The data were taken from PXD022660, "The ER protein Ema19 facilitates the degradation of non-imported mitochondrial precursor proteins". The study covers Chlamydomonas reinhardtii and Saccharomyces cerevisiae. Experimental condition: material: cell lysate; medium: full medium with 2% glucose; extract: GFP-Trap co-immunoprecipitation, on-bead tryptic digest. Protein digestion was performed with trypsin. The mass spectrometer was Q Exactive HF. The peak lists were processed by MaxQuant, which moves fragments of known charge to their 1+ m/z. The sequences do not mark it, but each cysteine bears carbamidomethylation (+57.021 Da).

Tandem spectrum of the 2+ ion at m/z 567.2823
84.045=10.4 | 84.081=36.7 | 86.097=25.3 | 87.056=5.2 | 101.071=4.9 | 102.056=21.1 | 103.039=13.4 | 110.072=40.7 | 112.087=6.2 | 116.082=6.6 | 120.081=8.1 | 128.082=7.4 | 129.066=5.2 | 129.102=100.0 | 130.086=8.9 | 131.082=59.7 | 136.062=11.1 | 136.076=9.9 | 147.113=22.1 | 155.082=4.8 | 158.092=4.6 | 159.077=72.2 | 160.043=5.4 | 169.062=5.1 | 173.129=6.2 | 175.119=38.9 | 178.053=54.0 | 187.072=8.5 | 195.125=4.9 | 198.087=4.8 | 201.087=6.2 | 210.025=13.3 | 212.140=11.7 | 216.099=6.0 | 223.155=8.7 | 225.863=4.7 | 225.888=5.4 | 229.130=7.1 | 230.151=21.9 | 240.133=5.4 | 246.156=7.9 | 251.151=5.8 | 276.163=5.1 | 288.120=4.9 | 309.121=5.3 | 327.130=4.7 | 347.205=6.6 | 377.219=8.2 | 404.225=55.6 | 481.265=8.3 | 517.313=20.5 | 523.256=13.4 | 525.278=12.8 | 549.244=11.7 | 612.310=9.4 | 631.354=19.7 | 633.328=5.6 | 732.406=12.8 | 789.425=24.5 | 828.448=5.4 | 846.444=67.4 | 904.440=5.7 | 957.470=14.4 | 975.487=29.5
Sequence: SAEGGTNIGTAR
P(correct): 0.99
Mods: none
Chemical formula: C44H76N16O19
Monoisotopic mass: 1132.5473 Da
Explained intensity: 51%
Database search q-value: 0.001
Organism: Saccharomyces cerevisiae
Termini: one end was not made by the enzyme
Residues whose order the peaks leave open: S1-A2
Ion assignments:
84.045  immonium E-H2O
86.097  immonium L/I
87.056  immonium N
102.056  immonium E
112.087  immonium R-NH3
131.082  a2
158.092  y1-NH3
159.077  b2
169.062  EG-H2O internal
175.119  y1
187.072  EG internal
198.087  TN-H2O internal
201.087  AE internal
216.099  TN internal
229.130  y2-NH3
246.156  y2
288.120  b3
327.130  b4-H2O
347.205  y3
404.225  y4
517.313  y5
631.354  y6
732.406  y7
789.425  y8
846.444  y9
957.470  y10-H2O
975.487  y10